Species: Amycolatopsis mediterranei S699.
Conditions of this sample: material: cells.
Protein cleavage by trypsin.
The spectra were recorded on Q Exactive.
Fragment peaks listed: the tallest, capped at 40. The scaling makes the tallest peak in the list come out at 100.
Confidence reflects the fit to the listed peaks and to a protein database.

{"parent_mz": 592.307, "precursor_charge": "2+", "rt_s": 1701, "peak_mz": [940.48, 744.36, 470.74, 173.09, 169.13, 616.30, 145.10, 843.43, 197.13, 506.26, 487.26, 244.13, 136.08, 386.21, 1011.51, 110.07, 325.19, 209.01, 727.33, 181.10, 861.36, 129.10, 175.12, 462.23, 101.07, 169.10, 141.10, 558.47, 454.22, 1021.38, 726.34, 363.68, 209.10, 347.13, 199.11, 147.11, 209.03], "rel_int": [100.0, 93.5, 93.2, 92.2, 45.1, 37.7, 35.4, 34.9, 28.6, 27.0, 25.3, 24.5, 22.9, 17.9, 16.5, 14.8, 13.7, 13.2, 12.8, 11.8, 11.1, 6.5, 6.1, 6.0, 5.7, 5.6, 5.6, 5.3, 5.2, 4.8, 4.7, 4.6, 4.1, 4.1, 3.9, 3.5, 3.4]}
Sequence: TAAPVQETPNR
Conf.: confident, 99%
Modified residues: none | Elemental formula: C49H82N16O18 | Explained intensity: 88% | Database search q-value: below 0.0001 | Precursor neutral mass: 1182.599 Da | Residues the ladder does not order: T1-A2, P9-N10
Annotation:
101.07  immonium Q
141.10  int. AP-CO
145.10  a2
169.10  int. AP
169.13  int. PV-CO
173.09  b2
175.12  y1
181.10  int. TP-H2O
197.13  int. PV
199.11  int. TP
244.13  b3
325.19  int. PVQ
363.68  y6-H2O++
386.21  y3
462.23  y8-NH3++
470.74  y8++
487.26  y4
506.26  y9++
616.30  y5
727.33  y6-NH3
744.36  y6
843.43  y7
940.48  y8
1011.51  y9